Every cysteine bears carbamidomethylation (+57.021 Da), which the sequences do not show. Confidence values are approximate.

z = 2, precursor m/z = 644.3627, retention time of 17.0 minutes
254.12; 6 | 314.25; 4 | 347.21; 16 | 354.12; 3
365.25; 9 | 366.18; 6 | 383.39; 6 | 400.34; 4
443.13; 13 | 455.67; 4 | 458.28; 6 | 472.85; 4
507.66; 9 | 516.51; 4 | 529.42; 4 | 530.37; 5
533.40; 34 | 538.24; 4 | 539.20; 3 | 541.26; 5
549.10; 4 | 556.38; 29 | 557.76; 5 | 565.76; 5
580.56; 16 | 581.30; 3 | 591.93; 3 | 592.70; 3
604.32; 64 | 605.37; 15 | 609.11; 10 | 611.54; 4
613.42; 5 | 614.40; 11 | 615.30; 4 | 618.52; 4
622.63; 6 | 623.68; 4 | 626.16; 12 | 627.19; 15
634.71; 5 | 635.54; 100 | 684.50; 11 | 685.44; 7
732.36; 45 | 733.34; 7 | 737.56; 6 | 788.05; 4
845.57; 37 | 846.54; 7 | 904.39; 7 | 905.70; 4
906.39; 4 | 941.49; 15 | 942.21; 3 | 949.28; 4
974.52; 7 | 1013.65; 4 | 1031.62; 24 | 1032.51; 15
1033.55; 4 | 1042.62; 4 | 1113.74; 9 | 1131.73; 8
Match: AGKGELKAGETAR
Confidence: very strong
Close rivals: none in contention
Formula: C53H94N18O19
Precursor mass error: +12.9 ppm
Intensity explained: 70%
Backbone bonds with an ion: 11 of 12
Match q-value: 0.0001
Order taken from the database: G9-E10
Labelled peaks: 314.25 is b(4) | 347.21 is y(3) | 443.13 is b(5) | 458.28 is y(4)-H2O | 533.40 is y(5) | 538.24 is b(6)-H2O | 556.38 is b(6) | 580.56 is y(11)++ | 604.32 is y(6) | 605.37 is y(6) iso1 | 609.11 is y(12)++ | 635.54 is precursor-H2O++ | 684.50 is b(7) | 732.36 is y(7) | 733.34 is y(7) iso1 | 737.56 is b(8)-H2O | 845.57 is y(8) | 846.54 is y(8) iso1 | 941.49 is b(10) | 974.52 is y(9) | 1013.65 is y(10)-H2O | 1031.62 is y(10) | 1032.51 is y(10) iso1 | 1042.62 is b(11) | 1113.74 is b(12)

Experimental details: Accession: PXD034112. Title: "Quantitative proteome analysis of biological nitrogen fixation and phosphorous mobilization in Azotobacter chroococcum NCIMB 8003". Label-free quantitative proteomics of the free-living diazotroph Azotobacter chroococcum grown under nitrogen-fixing (diazotrophic) and/or phosphorus-mobilizing conditions. Cells were sampled at matched growth and consumption rates to compare proteome changes between conditions. The dataset was later reanalysed to test how statistical methods affect functional enrichment. Conditions of this sample: organism: Azotobacter chroococcum; strain: NCIMB 8003; material: cells. Digestion was done with trypsin. The peptide ions were fragmented by CID; the mass spectrometer was Orbitrap Fusion. Fragment masses are of low resolution, good to about 0.5 m/z.